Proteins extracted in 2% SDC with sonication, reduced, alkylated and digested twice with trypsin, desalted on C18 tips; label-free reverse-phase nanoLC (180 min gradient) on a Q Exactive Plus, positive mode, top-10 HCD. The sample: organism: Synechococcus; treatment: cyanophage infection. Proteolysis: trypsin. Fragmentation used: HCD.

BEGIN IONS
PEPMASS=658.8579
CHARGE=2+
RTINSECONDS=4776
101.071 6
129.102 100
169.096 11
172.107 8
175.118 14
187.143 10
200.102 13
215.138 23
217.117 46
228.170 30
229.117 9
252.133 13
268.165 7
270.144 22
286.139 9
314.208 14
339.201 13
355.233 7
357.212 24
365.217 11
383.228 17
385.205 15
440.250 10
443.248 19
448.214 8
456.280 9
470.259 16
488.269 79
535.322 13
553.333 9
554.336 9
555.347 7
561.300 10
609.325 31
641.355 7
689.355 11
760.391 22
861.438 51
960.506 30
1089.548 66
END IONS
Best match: VKEVTAQLSGER
Conf.: confident
Theoretical neutral mass: 1315.7096 Da; Precursor mass error: -6.3 ppm; Matched intensity: 45%; Bonds covered: 9 of 11; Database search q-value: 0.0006; Neutral mass: 1315.701 Da; Stretches of unproven order: S9-E11
Peak annotations: 101.071 [imm(Q)] | 172.107 [int(AQ-CO)] | 175.118 [y1] | 200.102 [int(AQ)] | 228.170 [b2] | 229.117 [int(EV)] | 339.201 [b3-H2O] | 357.212 [b3] | 448.214 [y4] | 456.280 [b4] | 470.259 [b9-NH3 2+] | 561.300 [y5] | 609.325 [y11 2+] | 689.355 [y6] | 760.391 [y7] | 861.438 [y8] | 960.506 [y9] | 1089.548 [y10]